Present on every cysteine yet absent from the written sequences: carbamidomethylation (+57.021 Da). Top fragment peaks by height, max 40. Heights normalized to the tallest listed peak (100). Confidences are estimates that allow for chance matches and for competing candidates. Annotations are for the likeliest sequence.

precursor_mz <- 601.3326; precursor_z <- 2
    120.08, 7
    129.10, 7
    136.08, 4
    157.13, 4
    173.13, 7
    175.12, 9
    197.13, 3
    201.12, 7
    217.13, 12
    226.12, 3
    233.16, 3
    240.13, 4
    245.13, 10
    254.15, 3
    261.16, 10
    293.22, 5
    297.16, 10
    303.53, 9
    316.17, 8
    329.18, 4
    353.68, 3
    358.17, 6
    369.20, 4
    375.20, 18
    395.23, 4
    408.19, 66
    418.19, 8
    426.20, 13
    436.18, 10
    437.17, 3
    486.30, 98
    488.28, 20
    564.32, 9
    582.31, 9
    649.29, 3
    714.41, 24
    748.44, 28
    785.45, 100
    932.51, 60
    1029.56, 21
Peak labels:
- y1 +R, 175.12
- y4 +PTI, 486.30
- y6 +LD, 714.41
- y7 +A, 785.45
- y8 +F, 932.51
- y9 +P, 1029.56
- PF-CO internal, 217.13
- PF internal, 245.13
- PFA internal, 316.17
- immonium F, 120.08
ID: ATPFALDPTIR, firm, 99%
Molecular formula: C55H88N14O16 | Calculated mass: 1200.6503 Da | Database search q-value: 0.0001 | Measured neutral mass: 1200.651 Da | Residues whose order the peaks leave open: A1-T2, L6-D7, P8-I10

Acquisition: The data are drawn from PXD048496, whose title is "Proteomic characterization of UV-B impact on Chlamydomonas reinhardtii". The biological source of the sample is Chlamydomonas reinhardtii. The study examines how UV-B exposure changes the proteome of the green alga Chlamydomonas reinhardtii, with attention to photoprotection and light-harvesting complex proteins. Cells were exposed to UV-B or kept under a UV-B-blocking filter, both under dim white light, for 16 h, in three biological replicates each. Sample conditions: material: cells, membrane-enriched pellet; treatment: control (UV-B blocked); time: 16 h; medium: High Salt Medium. Enzymatic digestion was performed using trypsin. MS/MS acquired on Q Exactive HF.